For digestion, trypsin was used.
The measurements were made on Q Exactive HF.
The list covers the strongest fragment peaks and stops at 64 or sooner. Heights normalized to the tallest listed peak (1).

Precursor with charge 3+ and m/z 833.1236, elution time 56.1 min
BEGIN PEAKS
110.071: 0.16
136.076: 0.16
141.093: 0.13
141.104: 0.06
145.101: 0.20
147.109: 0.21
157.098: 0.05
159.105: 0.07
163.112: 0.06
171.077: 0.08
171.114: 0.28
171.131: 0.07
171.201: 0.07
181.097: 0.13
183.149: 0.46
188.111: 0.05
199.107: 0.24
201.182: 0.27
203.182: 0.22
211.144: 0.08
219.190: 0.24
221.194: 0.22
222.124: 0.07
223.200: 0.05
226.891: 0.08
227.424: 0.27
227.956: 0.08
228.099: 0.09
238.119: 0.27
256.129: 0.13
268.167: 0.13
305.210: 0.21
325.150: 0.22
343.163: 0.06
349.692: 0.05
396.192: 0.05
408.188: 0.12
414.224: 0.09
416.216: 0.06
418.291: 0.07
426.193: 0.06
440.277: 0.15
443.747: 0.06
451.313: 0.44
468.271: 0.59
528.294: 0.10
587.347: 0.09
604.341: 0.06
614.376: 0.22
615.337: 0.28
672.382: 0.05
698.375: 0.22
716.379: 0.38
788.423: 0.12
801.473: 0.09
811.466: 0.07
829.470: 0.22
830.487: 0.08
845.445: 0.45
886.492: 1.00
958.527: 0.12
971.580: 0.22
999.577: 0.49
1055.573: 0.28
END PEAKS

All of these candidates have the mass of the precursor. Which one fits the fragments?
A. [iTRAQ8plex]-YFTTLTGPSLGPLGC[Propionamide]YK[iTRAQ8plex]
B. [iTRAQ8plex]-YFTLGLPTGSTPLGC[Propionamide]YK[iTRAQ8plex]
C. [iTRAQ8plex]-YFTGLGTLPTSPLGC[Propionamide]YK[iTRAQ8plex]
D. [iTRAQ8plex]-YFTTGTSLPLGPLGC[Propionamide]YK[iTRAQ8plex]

[iTRAQ8plex]-YFTLGLPTGSTPLGC[Propionamide]YK[iTRAQ8plex], candidate B. b and y ions matched in the spectrum: 10 for A, 13 for B, 11 for C and 10 for D.

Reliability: 0.90
Labelled peaks: 136.08 [imm(Y)]; 181.10 [internal PT-H2O]; 183.15 [internal LP-CO]; 199.11 [internal PT]; 211.14 [internal LP]; 238.12 [internal PTG-H2O]; 256.13 [internal PTG]; 305.21 [intact tag]; 440.28 [a1]; 451.31 [y1]; 468.27 [b1]; 528.29 [y6^2+]; 587.35 [a2]; 614.38 [y2]; 615.34 [b2]; 698.38 [b3-H2O]; 716.38 [b3]; 788.42 [y3]; 801.47 [a4]; 811.47 [b4-H2O]; 829.47 [b4]; 845.45 [y4]; 886.49 [b5]; 958.53 [y5]; 971.58 [a6]; 999.58 [b6]; 1055.57 [y6]